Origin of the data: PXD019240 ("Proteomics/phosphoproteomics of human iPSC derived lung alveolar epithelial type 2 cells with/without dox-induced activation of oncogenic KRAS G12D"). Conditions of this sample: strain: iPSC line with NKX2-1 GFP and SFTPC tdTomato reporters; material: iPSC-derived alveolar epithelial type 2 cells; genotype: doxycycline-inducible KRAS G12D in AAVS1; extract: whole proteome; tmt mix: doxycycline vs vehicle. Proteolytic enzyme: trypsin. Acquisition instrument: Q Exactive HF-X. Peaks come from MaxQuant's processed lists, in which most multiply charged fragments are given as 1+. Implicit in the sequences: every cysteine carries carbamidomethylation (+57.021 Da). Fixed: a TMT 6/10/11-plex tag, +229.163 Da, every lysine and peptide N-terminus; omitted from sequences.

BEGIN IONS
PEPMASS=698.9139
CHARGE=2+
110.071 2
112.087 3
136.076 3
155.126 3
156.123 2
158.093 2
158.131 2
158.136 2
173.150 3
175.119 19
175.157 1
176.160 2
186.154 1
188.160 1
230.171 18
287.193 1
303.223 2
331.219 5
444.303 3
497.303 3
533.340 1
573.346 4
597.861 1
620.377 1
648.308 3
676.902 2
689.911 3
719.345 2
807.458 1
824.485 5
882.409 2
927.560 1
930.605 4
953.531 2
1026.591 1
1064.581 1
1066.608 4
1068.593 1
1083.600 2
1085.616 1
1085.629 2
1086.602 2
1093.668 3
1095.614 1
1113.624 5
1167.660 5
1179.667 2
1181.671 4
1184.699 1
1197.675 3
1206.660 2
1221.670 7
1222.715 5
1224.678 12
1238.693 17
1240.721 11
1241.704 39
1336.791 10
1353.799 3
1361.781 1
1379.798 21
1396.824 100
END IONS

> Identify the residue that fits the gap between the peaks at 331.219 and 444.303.
Peak-to-peak difference 113.084; matches leucine or isoleucine (L/I), residue mass 113.084.

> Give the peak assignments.
imm. R-NH3 = 112.09; imm. Y = 136.08; y1-NH3 = 158.09; y1 = 175.12; cleaved tag = 230.17; a1 = 303.22; b1 = 331.22; b2 = 444.30; b3 = 573.35; prec-H2O 2+ = 689.91; y4-NH3 = 807.46; y4 = 824.49; b4 = 930.61; y5 = 953.53; y6 = 1066.61; b5 = 1093.67; b6 = 1222.72; prec = 1396.82

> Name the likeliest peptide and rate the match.
TLEKYER
Confidence in the match: 99%

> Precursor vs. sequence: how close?
We calculate m/z 698.9137, so the error is +0.3 ppm.

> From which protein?
Eukaryotic peptide chain release factor GTP-binding subunit ERF3B (GSPT2, Q8IYD1), residues 234 to 240 (not unique: other genes encoding it, 1).

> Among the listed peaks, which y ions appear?
y1, y4, y5 and y6.

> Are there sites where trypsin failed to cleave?
It contains 1, located after K4.